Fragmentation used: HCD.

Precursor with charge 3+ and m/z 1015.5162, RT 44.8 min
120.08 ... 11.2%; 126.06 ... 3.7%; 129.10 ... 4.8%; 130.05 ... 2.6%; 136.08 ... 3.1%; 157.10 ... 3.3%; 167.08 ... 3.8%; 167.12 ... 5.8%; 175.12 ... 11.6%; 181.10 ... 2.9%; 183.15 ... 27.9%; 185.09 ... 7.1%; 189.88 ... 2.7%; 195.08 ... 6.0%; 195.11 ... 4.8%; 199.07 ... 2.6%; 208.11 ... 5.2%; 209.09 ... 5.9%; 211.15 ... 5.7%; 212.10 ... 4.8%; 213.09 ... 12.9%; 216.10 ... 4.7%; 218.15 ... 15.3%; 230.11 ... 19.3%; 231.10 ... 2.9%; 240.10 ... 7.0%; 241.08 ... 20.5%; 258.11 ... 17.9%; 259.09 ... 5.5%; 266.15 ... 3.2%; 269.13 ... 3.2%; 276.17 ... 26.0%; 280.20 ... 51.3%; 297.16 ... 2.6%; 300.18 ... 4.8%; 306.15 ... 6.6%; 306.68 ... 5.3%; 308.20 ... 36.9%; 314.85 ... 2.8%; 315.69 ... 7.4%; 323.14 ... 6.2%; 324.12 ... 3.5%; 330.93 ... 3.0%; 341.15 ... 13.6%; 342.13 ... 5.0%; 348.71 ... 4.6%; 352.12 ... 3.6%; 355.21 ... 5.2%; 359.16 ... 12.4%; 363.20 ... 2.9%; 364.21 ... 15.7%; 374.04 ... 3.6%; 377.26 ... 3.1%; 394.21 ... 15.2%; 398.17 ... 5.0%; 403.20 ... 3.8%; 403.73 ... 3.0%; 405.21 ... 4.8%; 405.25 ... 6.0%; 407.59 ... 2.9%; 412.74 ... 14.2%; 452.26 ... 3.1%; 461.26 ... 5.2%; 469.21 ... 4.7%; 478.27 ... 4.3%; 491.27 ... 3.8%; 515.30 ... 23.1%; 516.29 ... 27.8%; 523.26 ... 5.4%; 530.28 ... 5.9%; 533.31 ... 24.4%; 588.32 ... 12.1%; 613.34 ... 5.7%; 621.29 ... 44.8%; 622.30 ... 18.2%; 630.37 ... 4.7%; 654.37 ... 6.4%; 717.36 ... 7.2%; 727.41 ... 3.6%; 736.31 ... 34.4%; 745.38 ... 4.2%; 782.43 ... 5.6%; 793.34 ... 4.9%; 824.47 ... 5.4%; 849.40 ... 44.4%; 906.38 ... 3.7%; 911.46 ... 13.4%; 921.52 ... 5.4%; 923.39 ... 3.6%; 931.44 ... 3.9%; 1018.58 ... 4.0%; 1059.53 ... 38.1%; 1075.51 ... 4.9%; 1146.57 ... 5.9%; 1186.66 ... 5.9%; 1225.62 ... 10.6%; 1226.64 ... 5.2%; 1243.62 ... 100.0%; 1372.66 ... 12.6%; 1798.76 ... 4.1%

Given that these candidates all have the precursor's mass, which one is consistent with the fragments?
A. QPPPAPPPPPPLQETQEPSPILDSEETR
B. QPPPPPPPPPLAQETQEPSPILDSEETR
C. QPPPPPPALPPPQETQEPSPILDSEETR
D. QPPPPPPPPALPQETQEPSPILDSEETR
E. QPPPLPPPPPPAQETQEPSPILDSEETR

Selected: E, QPPPLPPPPPPAQETQEPSPILDSEETR.

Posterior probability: 99%
Assigned peaks: internal-PS-CO = 157.10; internal-PS-H2O = 167.08; internal-PP-CO = 167.12; y1 = 175.12; internal-PL-CO = 183.15; internal-PS = 185.09; internal-PP = 195.11; b2-H2O = 208.11; b2-NH3 = 209.09; internal-PL = 211.15; internal-TQ-H2O = 212.10; internal-ET-H2O = 213.09; internal-TQ = 230.11; internal-ET = 231.10; internal-QE-H2O = 240.10; internal-EE-H2O = 241.08; internal-QE = 258.11; internal-EE = 259.09; internal-PPA = 266.15; y2 = 276.17; internal-PAQ = 297.16; b3-NH3 = 306.15; internal-PPL = 308.20; internal-QET-H2O = 341.15; internal-QET = 359.16; internal-PPPA = 363.20; internal-PPAQ = 394.21; b4-NH3 = 403.20; y3 = 405.21; b5-H2O = 515.30; b5-NH3 = 516.29; y9++ = 530.28; b5 = 533.31; internal-PPPPAQ = 588.32; b6-NH3 = 613.34; y5 = 621.29; y11++ = 622.30; b6 = 630.37; b7 = 727.41; y6 = 736.31; b8 = 824.47; y7 = 849.40; b9 = 921.52; b10 = 1018.58; y9 = 1059.53; y10 = 1146.57; b12 = 1186.66; y11-H2O = 1225.62; y11 = 1243.62; y12 = 1372.66